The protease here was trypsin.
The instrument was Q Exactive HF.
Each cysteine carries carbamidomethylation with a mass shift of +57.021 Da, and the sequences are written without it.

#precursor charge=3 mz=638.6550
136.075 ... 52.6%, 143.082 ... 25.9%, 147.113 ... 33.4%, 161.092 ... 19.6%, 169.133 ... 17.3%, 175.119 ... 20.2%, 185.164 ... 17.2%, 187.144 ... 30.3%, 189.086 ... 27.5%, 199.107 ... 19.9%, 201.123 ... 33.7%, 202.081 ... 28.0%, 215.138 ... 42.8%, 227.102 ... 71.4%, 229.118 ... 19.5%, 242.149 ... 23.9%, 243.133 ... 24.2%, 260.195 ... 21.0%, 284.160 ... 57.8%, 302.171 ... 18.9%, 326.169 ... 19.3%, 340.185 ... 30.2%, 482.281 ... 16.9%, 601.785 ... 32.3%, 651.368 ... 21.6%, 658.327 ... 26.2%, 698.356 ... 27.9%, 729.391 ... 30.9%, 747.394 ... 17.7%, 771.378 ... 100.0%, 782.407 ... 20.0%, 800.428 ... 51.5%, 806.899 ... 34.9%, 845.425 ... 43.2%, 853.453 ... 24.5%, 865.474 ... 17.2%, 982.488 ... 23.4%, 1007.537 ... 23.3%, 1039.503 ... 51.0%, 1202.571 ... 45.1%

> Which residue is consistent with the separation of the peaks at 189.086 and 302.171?
The gap amounts to 113.085; the matching residue is leucine or isoleucine (L/I) at residue mass 113.084.

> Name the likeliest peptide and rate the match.
#1 STIAPEIYGHFSEHLGR 0.99

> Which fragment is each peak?
y13^2+ = 771.378 | internal-PE = 227.102 | b3-H2O = 284.160 | imm Y = 136.075 | y9 = 1039.503 | y10 = 1202.571 | y7 = 845.425 | internal-TI = 215.138 | y14^2+ = 806.899 | y10^2+ = 601.785 | internal-TI-CO = 187.144 | internal-PEI = 340.185 | y6 = 698.356 | b2 = 189.086 | y11^2+ = 658.327 | internal-EI = 243.133 | y8 = 982.488 | y1 = 175.119 | internal-PE-CO = 199.107 | a2 = 161.092 | b3 = 302.171 | y4 = 482.281